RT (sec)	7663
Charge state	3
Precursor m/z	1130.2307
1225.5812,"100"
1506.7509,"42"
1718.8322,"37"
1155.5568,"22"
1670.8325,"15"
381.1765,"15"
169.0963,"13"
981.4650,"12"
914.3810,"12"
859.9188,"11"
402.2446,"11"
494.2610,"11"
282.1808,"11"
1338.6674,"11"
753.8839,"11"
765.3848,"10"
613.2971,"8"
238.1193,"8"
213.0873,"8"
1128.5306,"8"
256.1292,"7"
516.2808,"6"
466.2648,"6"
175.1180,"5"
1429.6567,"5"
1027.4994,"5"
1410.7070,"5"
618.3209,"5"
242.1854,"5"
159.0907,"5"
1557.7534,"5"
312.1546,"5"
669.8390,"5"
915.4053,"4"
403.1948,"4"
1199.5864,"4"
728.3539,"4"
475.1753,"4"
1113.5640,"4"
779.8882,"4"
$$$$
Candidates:
1. LKPVDQC[+57.0215]WQPASFLPDPALPFSEFTDQVR, probability 0.99
Molecular formula: C156H230N38O45S
Theoretical neutral mass: 3387.6598 Da
Mass error: +3.1 ppm
Explained intensity: 90%
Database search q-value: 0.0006
Neutral mass: 3387.670 Da
Peptide ends: one end was not made by the enzyme
Fragment annotation: Imm-W = 159.0907; int. PA = 169.0963; y_1 = 175.1180; int. PD = 213.0873; int. PAS-H2O = 238.1193; b_2 = 242.1854; int. PAS = 256.1292; int. PAL = 282.1808; int. PVD = 312.1546; int. PDPA = 381.1765; y_3 = 402.2446; int. PASF = 403.1948; int. QC[+57.0215]W = 475.1753; int. PDPAL = 494.2610; int. PASFL = 516.2808; y_10++ = 613.2971; y_5 = 618.3209; y_11++ = 669.8390; y_13++ = 753.8839; y_6 = 765.3848; y_15++ = 859.9188; y_8 = 981.4650; b_8 = 1027.4994; y_9 = 1128.5306; b_9 = 1155.5568; y_10 = 1225.5812; y_11 = 1338.6674; y_13 = 1506.7509; b_13 = 1557.7534; b_14 = 1670.8325; y_15 = 1718.8322

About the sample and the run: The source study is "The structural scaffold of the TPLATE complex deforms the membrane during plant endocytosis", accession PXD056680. In terms of species, the sample is from Arabidopsis thaliana. Proteins were digested with trypsin.